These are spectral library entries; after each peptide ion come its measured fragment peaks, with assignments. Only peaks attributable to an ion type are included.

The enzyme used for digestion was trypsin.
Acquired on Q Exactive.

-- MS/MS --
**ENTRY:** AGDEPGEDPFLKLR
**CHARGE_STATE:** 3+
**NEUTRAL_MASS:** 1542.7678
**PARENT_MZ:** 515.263
|Product m/z|height|Ion|
|-----|-----|-----|
|120.0807|192|immonium F|
|175.1194|194|y1|
|244.0923|202|b3|
|284.1245|101|int(EPG)|
|288.2039|56|y2|
|302.0987|64|int(GDE)|
|399.1506|320|int(GDEP)|
|416.2983|82|y3|
|529.3813|111|y4|
|676.4493|111|y5|
|756.4796|38|y6-NH3|
|773.5030|999|y6|
|888.5302|130|y7|
|1074.5941|241|y9|
|1171.6472|382|y10|
Match confidence: high

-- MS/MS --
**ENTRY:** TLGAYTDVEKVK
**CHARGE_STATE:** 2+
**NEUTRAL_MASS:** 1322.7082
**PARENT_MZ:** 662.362
|Product m/z|height|Ion|
|-----|-----|-----|
|136.0755|154|immonium Y|
|143.1177|56|int(LG-CO)|
|171.1127|36|int(LG)|
|187.1444|999|a2|
|215.1393|204|b2|
|240.1342|60|int(EK-H2O)|
|242.1495|24|int(LGA)|
|246.1804|43|y2|
|254.1500|32|b3-H2O|
|258.1457|36|int(EK)|
|272.1602|209|b3|
|292.1289|24|int(GAY)|
|315.2027|34|a4|
|316.1496|29|int(TDV)|
|325.1872|23|b4-H2O|
|343.1976|46|b4|
|357.2120|26|int(VEK)|
|374.2757|77|y3|
|445.1926|30|int(TDVE)|
|503.3194|54|y4|
|602.3874|85|y5|
|717.4146|80|y6|
|818.4624|193|y7|
|981.5260|192|y8|
|1052.5643|65|y9|
|1091.5757|21|y10-H2O|
|1109.5857|438|y10|
|1222.6691|35|y11|
Match confidence: high